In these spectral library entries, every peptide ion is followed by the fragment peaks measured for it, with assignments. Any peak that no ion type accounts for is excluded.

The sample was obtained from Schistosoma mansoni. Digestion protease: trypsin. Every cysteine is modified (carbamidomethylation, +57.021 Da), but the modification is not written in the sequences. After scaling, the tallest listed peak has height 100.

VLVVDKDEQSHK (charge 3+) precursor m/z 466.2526
(102.055,7%) "imm E"
(110.072,35%) "imm H"
(129.102,100%) "y1-H2O+"
(130.086,16%) "y1-NH3+"
(147.113,19%) "y1+"
(185.165,59%) "a2+"
(213.160,24%) "b2+"
(628.305,10%) "y5+"
(743.331,19%) "y6+"
(871.422,8%) "y7+"
(986.453,17%) "y8+"
(1085.523,8%) "y9+"
Reliability: very strong, 99%

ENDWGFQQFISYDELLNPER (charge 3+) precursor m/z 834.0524
(175.119,27%) "y1+"
(205.097,3%) "internal-GF"
(223.108,15%) "internal-SY-CO"
(226.083,8%) "b2-H2O+"
(227.103,3%) "internal-PE"
(245.077,9%) "internal-DE"
(251.102,9%) "internal-SY"
(257.125,5%) "internal-QQ"
(276.134,8%) "internal-FQ"
(279.098,4%) "internal-YD"
(302.114,2%) "internal-DW"
(333.156,4%) "internal-GFQ"
(341.109,7%) "b3-H2O+"
(358.160,3%) "internal-DEL"
(359.120,2%) "b3+"
(366.130,9%) "internal-SYD"
(383.205,2%) "y3-H2O+"
(384.187,13%) "y3-NH3+"
(401.214,43%) "y3+"
(404.193,4%) "internal-FQQ"
(408.142,3%) "internal-YDE"
(461.211,2%) "internal-GFQQ"
(495.171,2%) "internal-SYDE"
(498.231,13%) "y4-NH3+"
(515.257,61%) "y4+"
(527.189,3%) "b4-H2O+"
(584.211,16%) "b5-H2O+"
(602.222,8%) "b5+"
(628.341,57%) "y5+"
(732.262,4%) "b6-NH3+"
(741.425,28%) "y6+"
(749.286,6%) "b6+"
(860.329,3%) "b7-NH3+"
(870.468,38%) "y7+"
(877.344,3%) "b7+"
(985.493,47%) "y8+"
(1005.401,5%) "b8+"
(1134.461,5%) "b9-H2O+"
(1135.447,5%) "b9-NH3+"
(1148.558,26%) "y9+"
(1152.471,5%) "b9+"
(1235.590,100%) "y10+"
(1348.671,20%) "y11+"
(1495.743,4%) "y12+"
Reliability: very strong, 99%